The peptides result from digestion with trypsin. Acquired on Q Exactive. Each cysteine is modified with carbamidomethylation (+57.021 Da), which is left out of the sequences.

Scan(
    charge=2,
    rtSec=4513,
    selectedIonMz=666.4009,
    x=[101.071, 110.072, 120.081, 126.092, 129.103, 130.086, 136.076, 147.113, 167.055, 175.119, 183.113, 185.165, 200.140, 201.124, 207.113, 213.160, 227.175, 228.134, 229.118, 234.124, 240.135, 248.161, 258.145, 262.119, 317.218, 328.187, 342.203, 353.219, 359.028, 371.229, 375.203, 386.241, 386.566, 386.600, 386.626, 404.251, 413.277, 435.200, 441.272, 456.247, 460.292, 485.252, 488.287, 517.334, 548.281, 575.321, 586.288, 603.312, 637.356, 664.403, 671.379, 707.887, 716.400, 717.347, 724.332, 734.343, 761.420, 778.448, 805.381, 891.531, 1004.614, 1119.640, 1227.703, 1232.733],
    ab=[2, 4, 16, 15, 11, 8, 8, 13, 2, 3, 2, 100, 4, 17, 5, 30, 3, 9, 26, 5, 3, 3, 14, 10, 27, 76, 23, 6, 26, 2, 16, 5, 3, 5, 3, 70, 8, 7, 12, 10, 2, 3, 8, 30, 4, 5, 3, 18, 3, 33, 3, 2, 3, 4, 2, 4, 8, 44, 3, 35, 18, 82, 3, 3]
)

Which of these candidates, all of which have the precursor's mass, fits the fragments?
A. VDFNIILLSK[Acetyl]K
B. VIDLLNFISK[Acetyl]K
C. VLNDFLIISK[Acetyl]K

Best fit: B
Series b and y, matched ions: 5 for A, 13 for B and 7 for C.

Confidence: 0.90
Assigned peaks:
185.165 → a2
1119.640 → y9
328.187 → b3
404.251 → y3
778.448 → y6
891.531 → y7
664.403 → y5
517.334 → y4
213.160 → b2
317.218 → y2
229.118 → ID internal
342.203 → IDL internal
1004.614 → y8
201.124 → IS internal
375.203 → LNF internal
120.081 → imm F
126.092 → imm K(ac)-17
258.145 → SK[Acetyl] internal
147.113 → y1
441.272 → b4
129.103 → y1-18
262.119 → NF internal
456.247 → DLLN internal
228.134 → LN internal
130.086 → y1-17
488.287 → LLNF internal
761.420 → y6-17
413.277 → a4
353.219 → ISK[Acetyl]-18 internal
386.241 → y3-18
234.124 → NF-28 internal
200.140 → LN-28 internal
240.135 → SK[Acetyl]-18 internal
1232.733 → y10
227.175 → LL internal
371.229 → ISK[Acetyl] internal
183.113 → IS-18 internal